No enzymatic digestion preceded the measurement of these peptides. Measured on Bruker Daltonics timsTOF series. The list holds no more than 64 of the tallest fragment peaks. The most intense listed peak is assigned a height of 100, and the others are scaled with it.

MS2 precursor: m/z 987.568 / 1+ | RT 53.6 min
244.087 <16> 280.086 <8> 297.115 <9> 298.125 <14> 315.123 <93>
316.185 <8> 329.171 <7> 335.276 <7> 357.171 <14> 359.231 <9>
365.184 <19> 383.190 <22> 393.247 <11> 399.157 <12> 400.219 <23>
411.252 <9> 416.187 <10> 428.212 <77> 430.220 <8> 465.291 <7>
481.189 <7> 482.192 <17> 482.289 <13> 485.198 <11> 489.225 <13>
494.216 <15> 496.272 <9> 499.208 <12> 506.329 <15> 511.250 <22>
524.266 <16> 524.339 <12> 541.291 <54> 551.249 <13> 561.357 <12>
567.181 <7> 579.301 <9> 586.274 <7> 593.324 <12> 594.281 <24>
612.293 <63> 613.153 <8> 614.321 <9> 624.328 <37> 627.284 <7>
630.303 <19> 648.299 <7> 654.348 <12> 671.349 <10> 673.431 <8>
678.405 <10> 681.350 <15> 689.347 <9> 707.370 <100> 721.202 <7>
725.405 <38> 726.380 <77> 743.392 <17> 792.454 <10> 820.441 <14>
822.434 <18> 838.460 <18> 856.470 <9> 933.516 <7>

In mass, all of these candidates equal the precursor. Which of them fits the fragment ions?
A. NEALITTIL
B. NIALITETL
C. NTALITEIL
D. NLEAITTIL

A. The b and y ions that match come to 7 for A, 1 for B, 3 for C and 5 for D.

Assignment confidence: very strong
Fragment assignments: 244.09 b2 | 315.12 b3 | 316.19 internal ITT | 400.22 a4 | 428.21 b4 | 524.27 b5-NH3 | 541.29 b5 | 624.33 b6-H2O | 673.43 y6 | 725.41 b7-H2O | 726.38 b7-NH3 | 743.39 b7 | 838.46 b8-H2O | 856.47 b8